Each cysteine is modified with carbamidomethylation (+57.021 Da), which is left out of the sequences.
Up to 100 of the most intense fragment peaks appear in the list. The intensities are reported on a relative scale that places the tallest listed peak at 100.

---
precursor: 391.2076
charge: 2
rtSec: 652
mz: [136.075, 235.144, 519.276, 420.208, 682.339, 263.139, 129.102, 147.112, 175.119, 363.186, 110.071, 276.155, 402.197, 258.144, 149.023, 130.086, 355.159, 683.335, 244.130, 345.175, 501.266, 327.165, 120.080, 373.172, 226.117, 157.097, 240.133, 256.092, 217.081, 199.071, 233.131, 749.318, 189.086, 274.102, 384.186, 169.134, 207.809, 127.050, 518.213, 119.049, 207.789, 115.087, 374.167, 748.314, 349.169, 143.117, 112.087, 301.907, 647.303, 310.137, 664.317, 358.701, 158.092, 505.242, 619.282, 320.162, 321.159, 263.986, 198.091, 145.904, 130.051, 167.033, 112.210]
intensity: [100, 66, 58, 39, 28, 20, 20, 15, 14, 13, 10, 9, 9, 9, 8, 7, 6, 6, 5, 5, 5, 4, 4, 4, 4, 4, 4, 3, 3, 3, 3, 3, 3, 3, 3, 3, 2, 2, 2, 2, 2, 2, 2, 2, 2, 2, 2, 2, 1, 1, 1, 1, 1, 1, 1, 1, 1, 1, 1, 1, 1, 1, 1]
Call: VYVGSEK
Posterior probability: 0.99
Modified residues: none
Elemental formula: C35H56N8O12
Precursor mass error: -1.4 ppm
Bond coverage: 6 of 6
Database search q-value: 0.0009
Stretches of unproven order: none
Fragment annotation: y1-H2O 129.102 | y1-NH3 130.086 | Imm-Y 136.075 | y1 147.112 | int(VG) 157.097 | int(SE-CO) 189.086 | int(SE-H2O) 199.071 | int(SE) 217.081 | int(VGS-H2O) 226.117 | a2 235.144 | int(VGS) 244.130 | int(GSE-H2O) 256.092 | y2-H2O 258.144 | b2 263.139 | int(GSE) 274.102 | y2 276.155 | int(YVG) 320.162 | y3-H2O 345.175 | y3 363.186 | int(VGSE) 373.172 | y4-H2O 402.197 | y4 420.208 | y5-H2O 501.266 | y5 519.276 | y6 682.339

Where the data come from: The sample was digested using trypsin. How were the spectra acquired? On Q Exactive, using HCD.